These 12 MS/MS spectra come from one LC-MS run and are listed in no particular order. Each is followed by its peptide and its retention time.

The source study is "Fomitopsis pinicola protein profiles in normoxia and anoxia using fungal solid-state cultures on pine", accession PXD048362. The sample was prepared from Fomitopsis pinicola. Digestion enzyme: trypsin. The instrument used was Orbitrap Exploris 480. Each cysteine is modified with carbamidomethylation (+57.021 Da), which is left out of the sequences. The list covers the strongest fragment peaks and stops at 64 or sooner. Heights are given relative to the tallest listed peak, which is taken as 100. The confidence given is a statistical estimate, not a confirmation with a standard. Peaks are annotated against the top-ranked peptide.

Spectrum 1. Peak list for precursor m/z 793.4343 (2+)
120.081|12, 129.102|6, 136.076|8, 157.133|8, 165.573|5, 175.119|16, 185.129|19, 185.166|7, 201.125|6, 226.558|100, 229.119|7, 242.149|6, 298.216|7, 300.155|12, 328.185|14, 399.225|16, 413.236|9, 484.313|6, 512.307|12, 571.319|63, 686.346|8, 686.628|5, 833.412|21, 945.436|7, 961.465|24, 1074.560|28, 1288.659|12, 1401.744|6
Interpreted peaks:
120.081,imm. F
157.133,a2
175.119,y1
185.129,b2
201.125,int. ID-CO
229.119,int. ID
242.149,int. IQ
298.216,b3
300.155,int. AID
328.185,int. IDV
399.225,int. AIDV
413.236,b4
484.313,a5
512.307,b5
571.319,y5
686.346,y6
833.412,y7
961.465,y8
1074.560,y9
1288.659,y11
1401.744,y12
Best match: LAIDVIQFDPAVER [99%]
Eluted at 85.8 min

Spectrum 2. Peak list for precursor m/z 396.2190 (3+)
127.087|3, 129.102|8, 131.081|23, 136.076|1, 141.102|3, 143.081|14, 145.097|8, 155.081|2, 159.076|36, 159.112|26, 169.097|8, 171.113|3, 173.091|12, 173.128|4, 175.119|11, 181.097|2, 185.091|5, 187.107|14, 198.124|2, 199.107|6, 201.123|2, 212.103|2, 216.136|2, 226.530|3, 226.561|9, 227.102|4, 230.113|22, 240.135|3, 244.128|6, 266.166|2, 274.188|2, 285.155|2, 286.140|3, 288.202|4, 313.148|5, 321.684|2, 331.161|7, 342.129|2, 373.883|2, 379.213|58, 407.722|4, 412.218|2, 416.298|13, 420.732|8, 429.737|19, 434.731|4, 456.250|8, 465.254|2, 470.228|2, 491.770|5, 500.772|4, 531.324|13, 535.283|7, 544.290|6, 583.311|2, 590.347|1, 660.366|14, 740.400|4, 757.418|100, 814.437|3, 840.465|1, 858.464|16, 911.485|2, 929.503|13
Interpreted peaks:
131.081,int. SA-CO
143.081,int. AA
145.097,int. AT-CO
155.081,int. AT-H2O
159.076,int. SA
159.112,a2
169.097,b2-H2O
171.113,int. TP-CO
173.091,int. AT
175.119,y1
181.097,int. TP-H2O
187.107,b2
199.107,int. TP
212.103,int. SAA-H2O
216.136,int. DK-CO
227.102,int. PE
230.113,int. SAA
240.135,b3-H2O
244.128,int. DK
266.166,y4 2+
288.202,y2
321.684,y5-H2O 2+
331.161,int. SAAT
342.129,int. PED
379.213,y6 2+
412.218,b5-H2O
416.298,y3
420.732,y7-H2O 2+
429.737,y7 2+
456.250,y8-H2O 2+
465.254,y8 2+
491.770,y9-H2O 2+
500.772,y9 2+
531.324,y4
535.283,y10-H2O 2+
544.290,y10 2+
583.311,int. PEDKI
660.366,y5
757.418,y6
858.464,y7
911.485,y8-H2O
929.503,y8
Best match: VSAATPEDKIR [99%]
Eluted at 16.6 min

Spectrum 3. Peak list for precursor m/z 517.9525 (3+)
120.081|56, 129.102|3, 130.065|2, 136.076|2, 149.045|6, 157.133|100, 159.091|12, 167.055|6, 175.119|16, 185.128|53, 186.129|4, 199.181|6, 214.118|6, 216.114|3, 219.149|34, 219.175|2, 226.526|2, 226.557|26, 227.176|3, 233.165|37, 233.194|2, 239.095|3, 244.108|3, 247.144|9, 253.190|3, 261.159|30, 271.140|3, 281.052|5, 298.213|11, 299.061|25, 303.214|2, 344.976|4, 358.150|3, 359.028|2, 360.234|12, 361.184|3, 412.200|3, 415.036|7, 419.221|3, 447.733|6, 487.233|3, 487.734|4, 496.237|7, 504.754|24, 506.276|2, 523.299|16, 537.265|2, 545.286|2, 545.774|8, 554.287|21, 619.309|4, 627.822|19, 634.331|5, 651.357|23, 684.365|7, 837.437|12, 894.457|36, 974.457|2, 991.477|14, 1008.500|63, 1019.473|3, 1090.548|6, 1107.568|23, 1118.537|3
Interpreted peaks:
120.081,imm. F
136.076,imm. Y
157.133,a2
159.091,imm. W
175.119,y1
185.128,b2
199.181,int. LL-CO
214.118,int. VN
216.114,int. GW-CO
219.149,int. FV-CO
227.176,int. LL
233.165,int. LF-CO
244.108,int. GW
247.144,int. FV
261.159,int. LF
271.140,int. VNG
298.213,b3
303.214,y2
358.150,int. NGW
360.234,y3
361.184,int. FVN
419.221,y6 2+
447.733,y7 2+
496.237,y8-NH3 2+
504.754,y8 2+
506.276,y4-NH3
523.299,y4
545.774,y9-NH3 2+
554.287,y9 2+
619.309,y10-NH3 2+
627.822,y10 2+
634.331,y5-NH3
651.357,y5
684.365,y11 2+
837.437,y6
894.457,y7
991.477,y8-NH3
1008.500,y8
1090.548,y9-NH3
1107.568,y9
Best match: ALLFVNGWQYGKR [99%]
Eluted at 65.6 min

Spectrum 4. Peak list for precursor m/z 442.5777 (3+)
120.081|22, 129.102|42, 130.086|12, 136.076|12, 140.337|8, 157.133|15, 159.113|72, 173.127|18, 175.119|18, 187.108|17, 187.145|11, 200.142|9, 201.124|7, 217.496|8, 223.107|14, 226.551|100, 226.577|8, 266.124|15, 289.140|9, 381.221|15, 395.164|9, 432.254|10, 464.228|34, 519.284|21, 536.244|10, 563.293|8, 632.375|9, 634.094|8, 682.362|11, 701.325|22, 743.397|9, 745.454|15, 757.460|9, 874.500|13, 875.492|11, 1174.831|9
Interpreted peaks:
159.113,a2
175.119,y1
187.108,b2
266.124,int. AGH
395.164,int. AGHE
432.254,y4
519.284,y5
632.375,y6
745.454,y7
874.500,y8
Best match: SVAGHEILSGSLR [99%]
Eluted at 32.9 min

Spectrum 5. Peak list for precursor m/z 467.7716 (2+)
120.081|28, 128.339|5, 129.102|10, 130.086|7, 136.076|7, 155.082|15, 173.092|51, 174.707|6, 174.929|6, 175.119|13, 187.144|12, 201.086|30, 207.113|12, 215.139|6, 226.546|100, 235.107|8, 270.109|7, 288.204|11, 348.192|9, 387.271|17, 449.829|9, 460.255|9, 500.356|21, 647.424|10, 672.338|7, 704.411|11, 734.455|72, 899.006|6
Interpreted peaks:
120.081,imm. F
173.092,a2
175.119,y1
201.086,b2
207.113,int. SF-CO
235.107,int. SF
270.109,b3-H2O
288.204,y2
348.192,int. SFI
387.271,y3
500.356,y4
647.424,y5
734.455,y6
Best match: AESFIVLR [99%]
Eluted at 55.9 min

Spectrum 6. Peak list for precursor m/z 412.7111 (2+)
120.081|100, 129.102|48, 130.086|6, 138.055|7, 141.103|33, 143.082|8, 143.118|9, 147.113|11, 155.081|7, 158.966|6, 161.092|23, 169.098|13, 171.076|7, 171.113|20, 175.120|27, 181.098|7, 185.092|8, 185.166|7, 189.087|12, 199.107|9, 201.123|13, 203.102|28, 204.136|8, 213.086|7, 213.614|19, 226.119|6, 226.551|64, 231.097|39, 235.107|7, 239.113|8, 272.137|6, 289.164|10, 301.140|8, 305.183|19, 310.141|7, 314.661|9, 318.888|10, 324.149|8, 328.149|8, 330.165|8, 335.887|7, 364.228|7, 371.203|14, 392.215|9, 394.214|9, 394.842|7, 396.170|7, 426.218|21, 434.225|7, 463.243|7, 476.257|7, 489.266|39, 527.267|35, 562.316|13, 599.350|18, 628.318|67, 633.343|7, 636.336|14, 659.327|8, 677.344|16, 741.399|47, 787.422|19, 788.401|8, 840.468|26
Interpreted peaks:
120.081,imm. F
129.102,y1-H2O
130.086,y1-NH3
147.113,y1
161.092,a2
171.076,b2-H2O
189.087,b2
204.136,y2
305.183,y3
392.215,y4
489.266,y5
636.336,y6
Best match: STFPSTGK [99%]
Probably co-isolated: APTEVLTTHNR, charge 3, m/z 413.55; its peaks: b2 169.098, y1 175.120, y2 289.164, y4 527.267, y5 628.318, y6 741.399, y7 840.468
Eluted at 17.6 min

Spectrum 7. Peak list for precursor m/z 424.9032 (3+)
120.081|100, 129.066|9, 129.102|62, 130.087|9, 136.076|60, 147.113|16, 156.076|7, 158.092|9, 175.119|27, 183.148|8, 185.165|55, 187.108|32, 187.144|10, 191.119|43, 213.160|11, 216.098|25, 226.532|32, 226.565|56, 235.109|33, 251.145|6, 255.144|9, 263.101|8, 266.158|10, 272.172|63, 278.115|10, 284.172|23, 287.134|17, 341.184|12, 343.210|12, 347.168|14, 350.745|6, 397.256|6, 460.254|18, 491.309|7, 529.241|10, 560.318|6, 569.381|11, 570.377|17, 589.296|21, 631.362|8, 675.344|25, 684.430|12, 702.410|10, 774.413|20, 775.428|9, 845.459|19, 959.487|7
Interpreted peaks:
129.102,y1-H2O
130.087,y1-NH3
136.076,imm. Y
147.113,y1
185.165,a2
213.160,b2
266.158,y2-H2O
284.172,y2
287.134,int. TNA
397.256,y3
529.241,int. DYLH
560.318,y4
675.344,y5
774.413,y6
845.459,y7
959.487,y8
Best match: VITNAVDYLHK [99%]
Eluted at 40.6 min

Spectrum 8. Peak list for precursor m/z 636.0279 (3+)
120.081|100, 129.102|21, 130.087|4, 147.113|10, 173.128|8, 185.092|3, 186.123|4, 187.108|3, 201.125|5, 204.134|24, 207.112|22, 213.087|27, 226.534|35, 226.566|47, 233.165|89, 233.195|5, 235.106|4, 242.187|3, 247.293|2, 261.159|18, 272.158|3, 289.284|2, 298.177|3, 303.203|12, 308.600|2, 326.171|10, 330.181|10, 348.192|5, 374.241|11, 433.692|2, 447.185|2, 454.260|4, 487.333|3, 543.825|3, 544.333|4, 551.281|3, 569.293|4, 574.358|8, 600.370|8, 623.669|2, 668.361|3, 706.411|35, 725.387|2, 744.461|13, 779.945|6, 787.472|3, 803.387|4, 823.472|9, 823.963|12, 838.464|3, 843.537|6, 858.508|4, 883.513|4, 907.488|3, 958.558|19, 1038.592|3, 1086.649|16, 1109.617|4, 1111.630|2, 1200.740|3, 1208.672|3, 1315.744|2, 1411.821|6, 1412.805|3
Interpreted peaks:
120.081,imm. F
129.102,y1-H2O
130.087,y1-NH3
147.113,y1
173.128,int. IS-CO
185.092,int. PD-CO
186.123,y2-H2O
187.108,y2-NH3
201.125,int. IS
204.134,y2
207.112,int. SF-CO
213.087,int. PD
233.165,a2
235.106,int. SF
242.187,int. IK
261.159,b2
303.203,y3
326.171,int. PDI
330.181,b3-H2O
348.192,b3
374.241,y4
447.185,int. SFPD
543.825,y11 2+
569.293,int. PDIKD
574.358,y6
600.370,y12 2+
668.361,int. PDIKDV
706.411,y14 2+
744.461,y8
779.945,y15 2+
823.472,y16 2+
843.537,y9
958.558,y10
1086.649,y11
1411.821,y14
Best match: FISFPDIKDVGLSIAVGK [99%]
Eluted at 92.7 min

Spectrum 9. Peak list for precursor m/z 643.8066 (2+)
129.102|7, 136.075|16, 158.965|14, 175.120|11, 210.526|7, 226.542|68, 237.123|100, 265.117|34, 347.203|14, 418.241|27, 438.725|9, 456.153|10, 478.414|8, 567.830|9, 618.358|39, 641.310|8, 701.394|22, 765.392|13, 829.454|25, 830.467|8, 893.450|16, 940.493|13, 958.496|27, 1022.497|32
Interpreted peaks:
136.075,imm. Y
175.120,y1
237.123,a2
265.117,b2
347.203,y3
418.241,y4
618.358,y6
701.394,y7-CH4SO
765.392,y7
829.454,y8-CH4SO
893.450,y8
958.496,y9-CH4SO
1022.497,y9
Best match: TYEQM[Oxidation]SLATAR [99%]
Eluted at 22.5 min

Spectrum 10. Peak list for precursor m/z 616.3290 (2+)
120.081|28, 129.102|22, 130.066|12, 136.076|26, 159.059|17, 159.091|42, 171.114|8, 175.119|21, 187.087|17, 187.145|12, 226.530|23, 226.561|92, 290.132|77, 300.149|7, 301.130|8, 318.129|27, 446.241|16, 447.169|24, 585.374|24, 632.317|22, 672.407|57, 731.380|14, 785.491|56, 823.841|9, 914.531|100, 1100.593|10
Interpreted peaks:
159.091,imm. W
175.119,y1
290.132,a2
318.129,b2
447.169,b3
585.374,y5
672.407,y6
785.491,y7
914.531,y8
Best match: MWEISPTLVR [99%]
Eluted at 73.3 min

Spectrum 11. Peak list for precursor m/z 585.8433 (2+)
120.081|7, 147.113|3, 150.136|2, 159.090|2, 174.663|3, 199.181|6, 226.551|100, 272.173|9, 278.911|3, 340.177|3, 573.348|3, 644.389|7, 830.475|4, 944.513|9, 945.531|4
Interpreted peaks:
159.090,imm. W
199.181,a2
573.348,y4
644.389,y5
830.475,y6
944.513,y7
Best match: LLNWAIVWR [99%]
Eluted at 91.0 min

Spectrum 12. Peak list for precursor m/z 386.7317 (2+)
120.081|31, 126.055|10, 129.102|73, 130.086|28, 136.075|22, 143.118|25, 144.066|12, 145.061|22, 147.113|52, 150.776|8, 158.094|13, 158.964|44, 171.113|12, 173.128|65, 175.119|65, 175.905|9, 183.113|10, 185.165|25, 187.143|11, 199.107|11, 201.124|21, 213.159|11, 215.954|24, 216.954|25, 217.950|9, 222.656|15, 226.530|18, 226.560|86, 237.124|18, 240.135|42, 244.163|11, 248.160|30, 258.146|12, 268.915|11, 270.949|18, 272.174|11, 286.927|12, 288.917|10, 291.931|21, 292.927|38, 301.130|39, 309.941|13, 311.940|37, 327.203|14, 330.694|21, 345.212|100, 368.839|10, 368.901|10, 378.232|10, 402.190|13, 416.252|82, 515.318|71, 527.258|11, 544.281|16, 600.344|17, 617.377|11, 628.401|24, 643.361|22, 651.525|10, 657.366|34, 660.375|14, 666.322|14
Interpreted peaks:
129.102,y1-H2O
130.086,y1-NH3
145.061,b2
147.113,y1
240.135,b3-H2O
248.160,y2
258.146,b3
327.203,y3-H2O
345.212,y3
416.252,y4
515.318,y5
628.401,y6
Best match: GSLVAPTK [99%]
Eluted at 17.9 min